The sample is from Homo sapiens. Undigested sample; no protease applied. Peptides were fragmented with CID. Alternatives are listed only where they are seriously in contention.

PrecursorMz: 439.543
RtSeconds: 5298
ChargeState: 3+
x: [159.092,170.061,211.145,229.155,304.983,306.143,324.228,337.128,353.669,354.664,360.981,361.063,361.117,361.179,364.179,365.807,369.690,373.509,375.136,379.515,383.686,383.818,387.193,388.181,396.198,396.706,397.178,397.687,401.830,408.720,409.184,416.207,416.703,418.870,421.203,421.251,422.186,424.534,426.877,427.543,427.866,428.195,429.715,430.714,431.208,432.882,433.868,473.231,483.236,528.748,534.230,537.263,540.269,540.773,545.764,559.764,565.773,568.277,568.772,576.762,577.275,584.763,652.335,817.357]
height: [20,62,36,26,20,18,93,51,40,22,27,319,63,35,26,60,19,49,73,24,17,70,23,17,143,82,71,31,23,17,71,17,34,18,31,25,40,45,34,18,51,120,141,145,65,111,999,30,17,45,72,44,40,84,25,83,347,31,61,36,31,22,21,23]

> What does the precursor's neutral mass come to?
Multiplying (m/z − 1.00728) by 3 gives a neutral mass of 1315.607 Da.

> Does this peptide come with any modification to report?
None.

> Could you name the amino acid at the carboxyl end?
Y (tyrosine).

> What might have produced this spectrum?
- WGQKPWSQHY, probability 0.99

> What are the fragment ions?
[(433.868, "prec-NH3^3+"), (565.773, "y9^2+"), (559.764, "b9-NH3^2+"), (534.230, "y4"), (409.184, "y6^2+"), (528.748, "y8-NH3^2+"), (537.263, "y8^2+"), (568.277, "b9^2+"), (473.231, "y7^2+"), (817.357, "y6"), (159.092, "imm W"), (483.236, "b4-NH3"), (383.686, "b6-NH3^2+")]